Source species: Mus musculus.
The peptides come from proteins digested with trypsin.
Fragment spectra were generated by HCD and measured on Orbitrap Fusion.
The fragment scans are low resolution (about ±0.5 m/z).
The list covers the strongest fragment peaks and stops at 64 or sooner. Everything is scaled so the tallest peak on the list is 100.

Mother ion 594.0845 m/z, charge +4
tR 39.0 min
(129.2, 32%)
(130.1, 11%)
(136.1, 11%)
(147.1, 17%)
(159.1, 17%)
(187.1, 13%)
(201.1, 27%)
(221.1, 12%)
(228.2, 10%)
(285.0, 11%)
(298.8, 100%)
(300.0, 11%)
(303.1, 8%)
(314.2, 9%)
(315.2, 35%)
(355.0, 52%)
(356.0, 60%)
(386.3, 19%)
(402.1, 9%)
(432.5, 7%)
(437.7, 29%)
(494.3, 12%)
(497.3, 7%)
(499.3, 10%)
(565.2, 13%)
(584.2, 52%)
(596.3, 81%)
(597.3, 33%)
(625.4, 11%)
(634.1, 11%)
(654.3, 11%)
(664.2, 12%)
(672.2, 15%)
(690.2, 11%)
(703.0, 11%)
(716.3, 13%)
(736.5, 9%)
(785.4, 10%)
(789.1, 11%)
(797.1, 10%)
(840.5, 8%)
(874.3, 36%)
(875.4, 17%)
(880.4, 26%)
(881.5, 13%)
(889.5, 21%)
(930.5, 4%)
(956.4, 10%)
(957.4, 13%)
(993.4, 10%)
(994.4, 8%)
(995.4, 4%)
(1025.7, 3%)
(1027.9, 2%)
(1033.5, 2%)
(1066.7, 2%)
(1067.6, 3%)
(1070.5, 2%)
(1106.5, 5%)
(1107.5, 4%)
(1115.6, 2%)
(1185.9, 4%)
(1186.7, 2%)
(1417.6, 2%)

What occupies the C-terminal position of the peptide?
The residue is lysine (K).

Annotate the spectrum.
- 147.1: y1+
- 315.2: y3+
- 386.3: y4+
- 499.3: y5+
- 596.3: y6+
- 298.8: y6++
- 1025.7: y10+
- 716.3: y20+++
- 228.2: b2+
- 880.4: b8+
- 993.4: b9+
- 497.3: b9++
- 1106.5: b10+
- 889.5: b16++
- 129.2: y1-H2O+
- 201.1: y2-NH3+
- 625.4: y12-H2O++
- 597.3: y6+ isotope
- 881.5: b8+ isotope
- 994.4: b9+ isotope
- 1107.5: b10+ isotope

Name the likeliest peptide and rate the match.
1. VQDHIASELLKNKDSVPLAPAK [99%]